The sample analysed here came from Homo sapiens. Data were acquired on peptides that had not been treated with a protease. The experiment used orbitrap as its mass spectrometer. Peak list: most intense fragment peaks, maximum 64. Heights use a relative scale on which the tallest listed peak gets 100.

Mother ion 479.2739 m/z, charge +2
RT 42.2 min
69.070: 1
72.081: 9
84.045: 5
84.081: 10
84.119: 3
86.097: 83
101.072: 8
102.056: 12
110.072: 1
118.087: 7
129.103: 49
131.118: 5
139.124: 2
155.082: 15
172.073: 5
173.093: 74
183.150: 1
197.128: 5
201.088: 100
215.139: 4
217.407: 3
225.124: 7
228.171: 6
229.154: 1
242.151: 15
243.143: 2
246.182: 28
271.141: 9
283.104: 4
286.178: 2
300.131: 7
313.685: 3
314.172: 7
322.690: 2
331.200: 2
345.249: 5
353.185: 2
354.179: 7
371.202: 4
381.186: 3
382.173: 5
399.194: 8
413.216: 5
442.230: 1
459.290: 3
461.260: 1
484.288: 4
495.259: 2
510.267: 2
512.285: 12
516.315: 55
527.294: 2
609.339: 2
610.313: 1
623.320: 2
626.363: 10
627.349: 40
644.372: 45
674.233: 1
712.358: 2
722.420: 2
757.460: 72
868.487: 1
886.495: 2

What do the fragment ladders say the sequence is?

Given a precursor m/z of 479.2739 and a charge of 2+, the neutral mass equals 956.533 Da.

y ladder as read from the C-terminus, with water plus a proton (19.018) as the base:
y1 118.087: +99.069 = V
y2 246.182: +128.095 = K
y3 345.249: +99.067 = V
y4 459.290: +114.041 = N
y5 516.315: +57.025 = G
y6 644.372: +128.057 = Q
y7 757.460: +113.088 = L/I
y8 886.495: +129.035 = E
The last y ion falls 71.05 short of MH+, which corresponds to A

The b-ion series, read from the N-terminus, with a start of 1.007 (one proton):
b2 201.088: +200.081 = a gap that could be A + E, or C + P
b3 314.172: +113.084 = L/I
b4 442.230: +128.058 = Q
b(n) 712.358: +270.128 = a gap that could be N + R
MH+ minus water minus the last b ion: 227.17 = a gap that could be K + V

Peptide matched to the spectrum: AEIQGNVKV, computed mass 956.529 Da. Telling L from I takes more than these masses.

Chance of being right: 99%
Fragment annotation:
72.081 V immonium
84.045 E-H2O immonium
84.081 K-NH3 immonium
86.097 L/I immonium
101.072 Q immonium
102.056 E immonium
118.087 y1
172.073 internal-GN
173.093 a2
201.088 b2
228.171 y2-H2O
229.154 y2-NH3
242.151 internal-IQ
246.182 y2
271.141 internal-GNV
286.178 a3
300.131 internal-QGN
314.172 b3
322.690 y6++
345.249 y3
413.216 internal-IQGN
442.230 b4
459.290 y4
516.315 y5
627.349 y6-NH3
644.372 y6
712.358 b7
757.460 y7
868.487 y8-H2O
886.495 y8